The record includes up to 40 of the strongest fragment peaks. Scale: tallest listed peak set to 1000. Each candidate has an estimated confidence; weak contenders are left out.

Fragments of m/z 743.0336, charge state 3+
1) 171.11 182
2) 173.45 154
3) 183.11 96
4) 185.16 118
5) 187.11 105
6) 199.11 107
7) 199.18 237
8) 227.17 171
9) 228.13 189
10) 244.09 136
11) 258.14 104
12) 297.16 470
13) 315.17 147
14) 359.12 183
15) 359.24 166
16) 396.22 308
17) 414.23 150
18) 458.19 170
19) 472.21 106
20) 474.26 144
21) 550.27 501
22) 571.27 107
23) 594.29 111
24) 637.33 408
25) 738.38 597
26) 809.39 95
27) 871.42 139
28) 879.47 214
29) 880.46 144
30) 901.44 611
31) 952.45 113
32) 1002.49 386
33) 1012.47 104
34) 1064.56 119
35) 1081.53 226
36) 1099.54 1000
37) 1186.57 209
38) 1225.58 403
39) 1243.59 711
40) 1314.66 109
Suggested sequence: GAVSVVDDQIGSPTYTYDLAR [99%]
PTMs: none | Elemental formula: C97H151N25O35 | Calculated monoisotopic mass: 2226.0804 Da | Precursor error: -0.7 ppm
Peak labels: 1099.54 (y9) | 1243.59 (y11) | 901.44 (y7) | 738.38 (y6) | 550.27 (y9 2+) | 297.16 (b4-H2O) | 637.33 (y5) | 1002.49 (y8) | 396.22 (b5-H2O) | 1081.53 (y9-H2O) | 1186.57 (y10) | 228.13 (b3) | 359.12 (int DDQ) | 171.11 (int AV) | 458.19 (int VDDQ) | 359.24 (y3) | 414.23 (b5) | 315.17 (b4) | 474.26 (y4) | 871.42 (b9) | 244.09 (int DQ) | 199.11 (int PT) | 187.11 (int VS) | 258.14 (int AVS)

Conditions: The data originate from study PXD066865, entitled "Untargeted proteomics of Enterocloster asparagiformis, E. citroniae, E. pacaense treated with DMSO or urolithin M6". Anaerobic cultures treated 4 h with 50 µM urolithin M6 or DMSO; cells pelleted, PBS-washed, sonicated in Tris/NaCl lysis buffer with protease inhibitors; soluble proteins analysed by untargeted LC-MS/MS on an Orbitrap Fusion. Conditions of this sample: material: cell lysate; treatment: vehicle (DMSO); time: 4 h. The sample was digested using trypsin. Mass spectrometer used: Orbitrap Fusion.